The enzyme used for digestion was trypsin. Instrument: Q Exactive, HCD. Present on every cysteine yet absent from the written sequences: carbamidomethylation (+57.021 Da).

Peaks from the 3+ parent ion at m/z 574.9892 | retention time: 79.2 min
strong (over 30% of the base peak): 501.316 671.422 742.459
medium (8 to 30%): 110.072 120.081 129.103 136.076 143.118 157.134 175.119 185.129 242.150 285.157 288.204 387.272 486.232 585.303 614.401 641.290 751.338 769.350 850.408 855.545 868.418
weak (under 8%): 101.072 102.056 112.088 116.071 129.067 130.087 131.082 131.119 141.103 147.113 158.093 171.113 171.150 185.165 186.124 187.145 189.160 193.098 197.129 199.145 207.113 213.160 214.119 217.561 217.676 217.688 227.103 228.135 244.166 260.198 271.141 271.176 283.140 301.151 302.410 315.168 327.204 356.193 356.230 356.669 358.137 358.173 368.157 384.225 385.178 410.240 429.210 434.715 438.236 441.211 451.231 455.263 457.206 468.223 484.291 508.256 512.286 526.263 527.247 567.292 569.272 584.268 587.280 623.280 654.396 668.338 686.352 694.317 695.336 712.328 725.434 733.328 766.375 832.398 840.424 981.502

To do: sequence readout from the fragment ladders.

For precursor m/z 574.9892 and charge 3+: neutral mass 1721.946 Da.

y series, read from the C-terminus, beginning at water plus a proton (19.018):
y1 175.119: +156.101 = R
y2 288.204: +113.085 = L/I
y3 387.272: +99.068 = V
y4 501.316: +114.044 = N
y5 614.401: +113.085 = L/I
y6 671.422: +57.021 = G
y7 742.459: +71.037 = A
y8 855.545: +113.086 = L/I
Last y -> MH+ (whole peptide): 867.41 = a gap, not read here

For the b series, read from the N-terminus and start from a proton (1.007):
b? 526.263: +525.256 = a gap, not read here
b? 641.290: +115.027 = D
b? 712.328: +71.038 = A
b? 769.350: +57.022 = G
b? 868.418: +99.068 = V
b? 981.502: +113.084 = L/I

Partial sequence: <gap 525.256>DAGVLAGLNVLR. L = Leu or Ile.

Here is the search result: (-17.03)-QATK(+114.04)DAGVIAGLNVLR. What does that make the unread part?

Gap 525.256 -> (-17.03)-QATK(+114.04) (525.255)
Its calculated mass is 1721.942 Da, and the precursor gives 1721.946.

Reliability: confident, 99%
Fragment assignments: y6 = 671.422, y7 = 742.459, y4 = 501.316, y1 = 175.119, b8 = 868.418, y8 = 855.545, b8-H2O = 850.408, b7 = 769.350, y5 = 614.401, b7-H2O = 751.338, y2 = 288.204, internal IA = 185.129, internal GL-CO = 143.118, b5 = 641.290, internal IA-CO = 157.134, y3 = 387.272, internal K(+114.04)DAG = 486.232, internal GLN = 285.157, internal IAG = 242.150, y4-NH3 = 484.291, y1-NH3 = 158.093, internal VI-CO = 185.165, internal LN = 228.135, y2-NH3 = 271.176, internal GLNV = 384.225, internal GL = 171.113, b4 = 526.263, internal NV = 214.119, a8 = 840.424, b4-H2O = 508.256, internal LNV = 327.204, internal AGLN = 356.193, internal NV-CO = 186.124, b5-H2O = 623.280, y6-NH3 = 654.396, internal VI = 213.160, imm Q = 101.072, y7-NH3 = 725.434, b9 = 981.502, internal K(+114.04)DA = 429.210, internal K(+114.04)D = 358.173, b6 = 712.328, b7++ = 385.178, internal AG = 129.067, imm R-NH3 = 112.088, b6++ = 356.669, b6-H2O = 694.317, b8++ = 434.715